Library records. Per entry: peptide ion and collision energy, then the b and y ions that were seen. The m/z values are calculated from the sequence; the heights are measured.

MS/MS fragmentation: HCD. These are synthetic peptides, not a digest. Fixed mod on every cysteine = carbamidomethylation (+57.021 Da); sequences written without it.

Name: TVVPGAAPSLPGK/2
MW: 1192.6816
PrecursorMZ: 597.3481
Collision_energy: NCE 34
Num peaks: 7
147.113 7 y(1)
201.123 2 b(2)
204.134 12 y(2)
301.187 100 y(3)
414.271 9 y(4)
501.303 3 y(5)
598.356 35 y(6)

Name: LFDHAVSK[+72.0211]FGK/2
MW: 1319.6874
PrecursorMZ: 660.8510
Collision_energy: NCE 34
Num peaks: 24
147.113 31 y(1)
204.134 64 y(2)
261.160 9 b(2)
351.203 56 y(3)
369.213 10 y(6)++
376.187 7 b(3)
473.261 61 y(8)++
513.246 24 b(4)
530.775 31 y(9)++
551.319 19 y(4)
584.283 46 b(5)
587.798 3 b(10)++
604.309 29 y(10)++
638.351 55 y(5)
683.351 26 b(6)
737.419 67 y(6)
770.383 13 b(7)
808.456 100 y(7)
945.515 29 y(8)
970.499 18 b(8)
1060.542 35 y(9)
1117.568 9 b(9)
1174.589 6 b(10)
1207.611 6 y(10)

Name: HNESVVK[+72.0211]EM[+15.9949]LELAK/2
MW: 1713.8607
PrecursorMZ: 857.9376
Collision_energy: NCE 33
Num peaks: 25
147.113 43 y(1)
218.150 42 y(2)
252.109 100 b(2)
331.234 32 y(3)
381.152 22 b(3)
433.722 11 b(7)++
460.277 19 y(4)
468.184 17 b(4)
498.243 15 b(8)++
567.252 24 b(5)
571.761 15 b(9)++
573.361 10 y(5)
666.321 53 b(6)
720.396 7 y(6)
849.439 15 y(7)
866.437 35 b(7)
995.479 23 b(8)
1049.555 19 y(8)
1142.515 20 b(9)
1148.623 13 y(9)
1255.599 5 b(10)
1334.724 11 y(11)
1384.641 16 b(11)
1463.766 9 y(12)
1577.809 10 y(13)

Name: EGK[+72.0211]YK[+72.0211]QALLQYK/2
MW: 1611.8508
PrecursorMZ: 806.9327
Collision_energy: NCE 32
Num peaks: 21
147.113 46 y(1)
187.071 4 b(2)
310.176 90 y(2)
387.187 100 b(3)
438.235 42 y(3)
439.716 1 b(6)++
550.251 17 b(4)
551.319 51 y(4)
613.843 4 y(9)++
664.403 34 y(5)
713.901 2 y(10)++
735.440 62 y(6)
750.367 14 b(5)
863.499 74 y(7)
878.425 4 b(6)
949.463 10 b(7)
1062.547 6 b(8)
1063.615 87 y(8)
1175.631 10 b(9)
1226.678 40 y(9)
1426.794 4 y(10)

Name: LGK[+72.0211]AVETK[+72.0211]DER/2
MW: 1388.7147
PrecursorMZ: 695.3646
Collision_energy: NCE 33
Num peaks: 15
171.113 5 b(2)
175.119 37 y(1)
304.162 30 y(2)
371.229 64 b(3)
419.188 5 y(3)
442.266 17 b(4)
541.334 3 b(5)
610.312 4 y(9)++
619.305 5 y(4)
720.352 34 y(5)
849.395 65 y(6)
948.463 84 y(7)
1019.500 100 y(8)
1219.616 7 y(9)
1276.638 12 y(10)

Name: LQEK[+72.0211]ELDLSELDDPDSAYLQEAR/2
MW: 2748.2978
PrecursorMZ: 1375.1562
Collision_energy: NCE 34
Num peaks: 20
175.119 21 y(1)
242.150 15 b(2)
246.156 13 y(2)
371.193 12 b(3)
375.199 10 y(3)
503.257 11 y(4)
571.309 14 b(4)
616.341 11 y(5)
700.351 12 b(5)
779.405 14 y(6)
928.462 10 b(7)
937.474 31 y(8)
1149.553 100 y(10)
1264.580 24 y(11)
1379.607 19 y(12)
1492.691 11 y(13)
1621.734 7 y(14)
1708.766 18 y(15)
1821.850 9 y(16)
1936.877 7 y(17)

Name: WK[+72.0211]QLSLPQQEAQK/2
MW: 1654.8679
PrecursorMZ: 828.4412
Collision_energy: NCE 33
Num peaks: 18
147.113 5 y(1)
275.171 3 y(2)
346.208 8 y(3)
387.203 40 b(2)
414.714 1 y(7)++
475.251 9 y(4)
515.261 21 b(3)
603.310 7 y(5)
628.345 5 b(4)
715.377 2 b(5)
731.368 3 y(6)
828.421 100 y(7)
941.505 18 y(8)
1028.537 34 y(9)
1141.621 24 y(10)
1269.680 18 y(11)
1310.674 1 b(10)
1469.796 3 y(12)

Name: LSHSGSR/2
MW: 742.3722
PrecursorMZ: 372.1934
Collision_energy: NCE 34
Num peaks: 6
175.119 100 y(1)
201.123 17 b(2)
262.151 27 y(2)
338.182 69 b(3)
406.204 4 y(4)
425.214 15 b(4)

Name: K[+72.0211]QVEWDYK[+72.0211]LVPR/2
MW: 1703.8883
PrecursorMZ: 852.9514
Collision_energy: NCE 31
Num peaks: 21
175.119 29 y(1)
272.172 72 y(2)
329.182 100 b(2)
371.240 28 y(3)
424.255 1 y(6)++
428.250 29 b(3)
484.324 10 y(4)
557.293 16 b(4)
611.293 1 b(8)++
639.330 3 y(9)++
684.440 3 y(5)
743.372 1 b(5)
847.504 38 y(6)
962.531 25 y(7)
1021.463 3 b(7)
1148.610 35 y(8)
1277.652 66 y(9)
1376.721 76 y(10)
1433.731 2 b(10)
1504.779 4 y(11)
1530.784 1 b(11)

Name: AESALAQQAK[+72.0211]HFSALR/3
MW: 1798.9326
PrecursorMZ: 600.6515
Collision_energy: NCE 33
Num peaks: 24
175.119 49 y(1)
201.087 73 b(2)
288.119 23 b(3)
288.203 6 y(2)
359.156 9 b(4)
359.240 9 y(3)
365.703 10 y(6)++
446.272 31 y(4)
465.761 8 y(7)++
472.240 3 b(5)
501.280 10 y(8)++
565.309 10 y(9)++
593.341 46 y(5)
629.339 20 y(10)++
664.857 100 y(11)++
721.399 52 y(12)++
730.399 72 y(6)
756.918 18 y(13)++
800.434 52 y(14)++
930.516 46 y(7)
1001.553 69 y(8)
1129.611 51 y(9)
1257.670 21 y(10)
1328.707 16 y(11)